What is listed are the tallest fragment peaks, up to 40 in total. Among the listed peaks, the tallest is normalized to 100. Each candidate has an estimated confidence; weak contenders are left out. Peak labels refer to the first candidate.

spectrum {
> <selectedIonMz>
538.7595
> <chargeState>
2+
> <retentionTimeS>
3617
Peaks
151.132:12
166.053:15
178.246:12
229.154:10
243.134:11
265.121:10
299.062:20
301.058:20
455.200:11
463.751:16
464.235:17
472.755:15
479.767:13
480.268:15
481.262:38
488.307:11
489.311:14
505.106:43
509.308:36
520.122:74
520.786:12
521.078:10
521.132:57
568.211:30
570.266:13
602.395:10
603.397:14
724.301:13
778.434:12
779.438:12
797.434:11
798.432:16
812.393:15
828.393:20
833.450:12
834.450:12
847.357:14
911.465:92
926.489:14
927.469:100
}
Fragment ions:
b(10)+ 911.465
b(6)+ 509.308
y(5)+ 568.211
b(9)+ 812.393
y(1)+ 166.053
y(7)+ 724.301
y(2)+ 265.121
First choice: LPAAGVGDMVM[+15.9949] (85%)
Elemental formula: C45H77N11O15S2; Monoisotopic mass: 1075.5042 Da; Precursor mass error: +0.2 ppm; Cleavages seen: 4 of 10; Source protein: Large ribosomal subunit protein uL14 (RPL23, P62829); Protein positions: 52-62; Species: Homo sapiens

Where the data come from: Taxonomy: Homo sapiens. Sample details: material: CD34-enriched hematopoietic progenitor cells from mobilized blood; clinical group: benign (no hematological malignancy); extract: HLA class I peptides (W6/32 immunoaffinity); method: nano-LC-MS/MS, Orbitrap Fusion Lumos, CID, positive. Which protease was used? None; the peptides were measured undigested. The spectra were recorded with CID fragmentation.